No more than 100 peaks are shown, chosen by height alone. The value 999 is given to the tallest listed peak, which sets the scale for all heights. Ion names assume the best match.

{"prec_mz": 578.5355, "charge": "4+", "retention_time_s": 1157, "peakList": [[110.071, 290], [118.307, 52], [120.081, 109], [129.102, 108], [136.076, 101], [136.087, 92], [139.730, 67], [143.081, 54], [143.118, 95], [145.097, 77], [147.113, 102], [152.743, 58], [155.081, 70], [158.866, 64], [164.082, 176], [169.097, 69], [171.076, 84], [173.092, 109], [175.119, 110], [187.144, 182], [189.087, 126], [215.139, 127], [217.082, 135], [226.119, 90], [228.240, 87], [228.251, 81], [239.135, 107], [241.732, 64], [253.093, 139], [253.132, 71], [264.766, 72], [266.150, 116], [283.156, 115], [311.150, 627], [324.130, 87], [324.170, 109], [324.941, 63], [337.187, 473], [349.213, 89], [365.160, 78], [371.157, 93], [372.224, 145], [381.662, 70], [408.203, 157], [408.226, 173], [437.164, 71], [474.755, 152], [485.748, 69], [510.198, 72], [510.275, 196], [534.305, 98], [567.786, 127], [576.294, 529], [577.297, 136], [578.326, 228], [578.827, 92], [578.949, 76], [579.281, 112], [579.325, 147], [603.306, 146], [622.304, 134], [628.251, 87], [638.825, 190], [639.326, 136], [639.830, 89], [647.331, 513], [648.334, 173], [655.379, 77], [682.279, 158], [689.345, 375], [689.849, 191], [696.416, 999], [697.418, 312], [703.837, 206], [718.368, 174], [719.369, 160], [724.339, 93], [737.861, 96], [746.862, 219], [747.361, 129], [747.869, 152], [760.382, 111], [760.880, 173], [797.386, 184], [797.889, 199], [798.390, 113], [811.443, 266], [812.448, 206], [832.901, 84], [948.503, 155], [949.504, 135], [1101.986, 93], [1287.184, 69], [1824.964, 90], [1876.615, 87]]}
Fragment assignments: 110.07: H immonium, 120.08: F immonium, 129.10: y1-H2O, 136.09: a1, 143.08: AA internal, 145.10: AT-CO internal, 147.11: y1, 155.08: PG internal, 164.08: b1, 169.10: PA internal, 173.09: AT internal, 189.09: TD-CO internal, 217.08: TD internal, 226.12: PGA internal, 253.09: HD internal, 253.13: b4++, 266.15: PPA internal, 283.16: a2, 311.15: b2, 324.13: DAH internal, 324.17: b6++, 337.19: PPAA internal, 372.22: y4, 408.20: b3, 408.23: PPAAA internal, 474.76: y9++, 510.28: y10++, 567.79: y11++, 576.29: b5, 577.30: b5 13C, 603.31: y12++, 638.83: y13++, 639.33: y13++ 13C, 639.83: y13++ 13C2, 647.33: b6, 648.33: b6 13C, 689.35: y14++, 689.85: y14++ 13C, 696.42: y7, 697.42: y7 13C, 718.37: b7, 719.37: b7 13C, 737.86: y15-H2O++, 746.86: y15++, 747.36: y15++ 13C, 747.87: y15++ 13C2, 797.39: y16++, 797.89: y16++ 13C, 798.39: y16++ 13C2, 811.44: y8, 812.45: y8 13C, 832.90: y17++, 948.50: y9, 949.50: y9 13C
Possible peptides: {"(+26.02)-HFPPAAATDTAADAHDPARPGAK": "85%"}
Mods: an acetaldehyde adduct on the N-terminus
Theoretical neutral mass: 2310.1141 Da
Intensity explained: 72%
From protein: Alpha-2-macroglobulin (A2M, Q7SIH1)
Protein positions: 941-963
Taxon: Bos taurus
Observed mass: 2310.113 Da

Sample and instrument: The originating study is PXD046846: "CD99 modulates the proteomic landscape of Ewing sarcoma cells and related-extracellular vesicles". The sample is from Homo sapiens. Sample conditions: strain: TC-71; material: extracellular vesicles from cell culture medium; health: Ewing sarcoma; medium: IMDM with 10% vesicle-depleted fetal bovine serum; time: 24 h conditioning; extract: RIPA lysate, tryptic digest. Proteins were digested with trypsin. The experiment used Q Exactive as its mass spectrometer.